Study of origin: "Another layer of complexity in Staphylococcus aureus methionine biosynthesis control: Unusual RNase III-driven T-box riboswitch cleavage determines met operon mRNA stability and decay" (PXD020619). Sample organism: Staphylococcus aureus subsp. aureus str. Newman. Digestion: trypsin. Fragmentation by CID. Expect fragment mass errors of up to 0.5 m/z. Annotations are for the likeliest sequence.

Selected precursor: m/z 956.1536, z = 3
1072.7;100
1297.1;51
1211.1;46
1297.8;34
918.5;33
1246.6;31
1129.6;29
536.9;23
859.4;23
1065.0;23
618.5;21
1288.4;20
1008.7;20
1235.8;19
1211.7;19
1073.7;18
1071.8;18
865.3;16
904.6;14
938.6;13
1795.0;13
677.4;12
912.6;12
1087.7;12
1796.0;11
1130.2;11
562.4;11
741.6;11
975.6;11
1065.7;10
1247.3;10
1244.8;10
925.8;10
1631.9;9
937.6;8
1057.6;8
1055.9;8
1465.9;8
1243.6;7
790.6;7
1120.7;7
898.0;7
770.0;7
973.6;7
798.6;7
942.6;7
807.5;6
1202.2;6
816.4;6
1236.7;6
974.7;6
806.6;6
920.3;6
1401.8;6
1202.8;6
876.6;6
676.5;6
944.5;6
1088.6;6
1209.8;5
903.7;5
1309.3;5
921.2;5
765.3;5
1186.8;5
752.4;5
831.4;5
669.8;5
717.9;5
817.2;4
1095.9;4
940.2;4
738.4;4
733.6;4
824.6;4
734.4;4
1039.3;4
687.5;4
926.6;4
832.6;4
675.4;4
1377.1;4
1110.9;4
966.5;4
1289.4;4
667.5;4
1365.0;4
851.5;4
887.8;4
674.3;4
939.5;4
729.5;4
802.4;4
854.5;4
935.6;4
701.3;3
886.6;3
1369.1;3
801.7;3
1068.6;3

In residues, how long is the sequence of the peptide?
It contains 24 residues.

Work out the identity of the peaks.
ion	m/z
y9^2+	536.9
y4	562.4
y10^2+	618.5
y5	677.4
y12^2+	733.6
b6	738.4
y6	790.6
b14^2+	816.4
b7	851.5
y14^2+	854.5
y22^3+	865.3
y7-18	886.6
b15^2+	898.0
y7	904.6
y23^3+	918.5
b16-18^2+	937.6
b8	966.5
y8	975.6
y17^2+	1008.7
y18^2+	1065.0
y9	1072.7
y9 isotope	1073.7
y19^2+	1129.6
y20^2+	1211.1
y10	1235.8
y10 isotope	1236.7
y21^2+	1246.6
y22-18^2+	1288.4
y22^2+	1297.1
b12	1401.8
y12	1465.9
b14	1631.9
b15	1795.0
b15 isotope	1796.0

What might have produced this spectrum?
IC(+57.02)TAYELDGK(+8.01)EITEYPANLDQLK(+8.01)R(+10.01), probability 99%

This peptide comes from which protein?
Adenylosuccinate synthetase (purA, P65884), residues 342 to 365.

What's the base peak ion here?
That's y9 at m/z 1072.7, in other words the last 9 residues (PANLDQLKR), charge 1+.

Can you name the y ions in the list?
y4, y5, y6, y7, y8, y9, y10, y12, y14, y17, y18, y19, y20, y21, y22 and y23.

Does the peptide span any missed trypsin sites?
No missed cleavages.